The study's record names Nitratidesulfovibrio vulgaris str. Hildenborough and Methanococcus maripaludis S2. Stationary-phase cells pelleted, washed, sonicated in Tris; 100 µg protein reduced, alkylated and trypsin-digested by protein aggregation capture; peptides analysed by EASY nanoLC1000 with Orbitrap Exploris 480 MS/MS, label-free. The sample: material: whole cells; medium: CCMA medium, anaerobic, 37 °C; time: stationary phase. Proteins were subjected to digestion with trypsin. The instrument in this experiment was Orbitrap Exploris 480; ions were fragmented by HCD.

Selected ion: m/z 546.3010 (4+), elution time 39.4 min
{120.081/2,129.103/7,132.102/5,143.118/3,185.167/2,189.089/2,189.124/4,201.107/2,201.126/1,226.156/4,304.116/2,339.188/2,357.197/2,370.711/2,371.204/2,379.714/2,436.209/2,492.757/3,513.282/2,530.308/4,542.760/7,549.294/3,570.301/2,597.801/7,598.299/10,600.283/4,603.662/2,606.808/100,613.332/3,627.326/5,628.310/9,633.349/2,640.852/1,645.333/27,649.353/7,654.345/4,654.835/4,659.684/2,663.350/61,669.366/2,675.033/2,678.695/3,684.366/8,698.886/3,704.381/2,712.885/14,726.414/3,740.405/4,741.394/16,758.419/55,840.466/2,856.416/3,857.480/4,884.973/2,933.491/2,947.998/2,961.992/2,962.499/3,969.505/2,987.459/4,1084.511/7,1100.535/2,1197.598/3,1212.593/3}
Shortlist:
1) KPMGADDRIIDIVLDRANGL, 99%
Elemental formula: C93H160N28O30S
Calculated mass: 2181.1576 Da
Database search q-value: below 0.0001
Residues whose order the peaks leave open: K1-P2, G4-D6, D7-R8, A17-N18
Interpreted peaks: 606.808 -> b11++ | 663.350 -> b12++ | 758.419 -> y7 | 645.333 -> y6 | 741.394 -> y7-NH3 | 712.885 -> b13++ | 598.299 -> b11-NH3++ | 628.310 -> y6-NH3 | 684.366 -> b19+++ | 597.801 -> b11-H2O++ | 627.326 -> y6-H2O | 132.102 -> y1 | 857.480 -> y8 | 530.308 -> y5 | 226.156 -> b2 | 654.345 -> b12-H2O++ | 600.283 -> b6 | 189.124 -> y2 | 740.405 -> y7-H2O | 654.835 -> b12-NH3++ | 492.757 -> b9++ | 549.294 -> b10++ | 840.466 -> y8-NH3 | 370.711 -> y7-H2O++ | 603.662 -> b16+++ | 513.282 -> b14+++ | 371.204 -> y7-NH3++ | 357.197 -> b3 | 339.188 -> b3-H2O | 379.714 -> y7++ | 436.209 -> b8++